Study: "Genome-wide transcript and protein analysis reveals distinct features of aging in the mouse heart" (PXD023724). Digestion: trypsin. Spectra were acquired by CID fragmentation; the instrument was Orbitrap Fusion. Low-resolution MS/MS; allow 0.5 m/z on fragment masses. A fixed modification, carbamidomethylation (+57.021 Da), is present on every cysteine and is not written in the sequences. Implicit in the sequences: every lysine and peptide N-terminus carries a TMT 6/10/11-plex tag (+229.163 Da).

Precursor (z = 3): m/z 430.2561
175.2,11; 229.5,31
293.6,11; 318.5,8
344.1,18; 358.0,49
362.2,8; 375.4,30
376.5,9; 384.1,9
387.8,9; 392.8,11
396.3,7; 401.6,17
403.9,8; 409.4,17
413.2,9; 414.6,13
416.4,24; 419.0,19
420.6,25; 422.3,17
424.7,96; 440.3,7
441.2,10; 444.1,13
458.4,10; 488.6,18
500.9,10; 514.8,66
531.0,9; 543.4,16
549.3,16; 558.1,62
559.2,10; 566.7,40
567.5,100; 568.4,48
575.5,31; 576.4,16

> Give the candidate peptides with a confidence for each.
ARQESLLSR [very high]

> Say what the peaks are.
- y1, 175.2
- b2++, 229.5
- b3++, 293.6
- b4++, 358.0
- y3, 375.4
- y3 isotope, 376.5
- b5++, 401.6
- prec-H2O+++, 424.7
- b2-NH3, 440.3
- y4, 488.6
- b7++, 514.8
- b8++, 558.1
- b3-H2O, 567.5
- b3-H2O isotope, 568.4
- y5, 575.5

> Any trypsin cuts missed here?
1, after R2.

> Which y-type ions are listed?
y1, y3, y4 and y5.

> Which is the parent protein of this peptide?
Spectrin alpha chain, erythrocytic 1 (Spta1, P08032), residues 764 to 772.

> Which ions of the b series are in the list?
b2, b3, b4, b5, b7 and b8.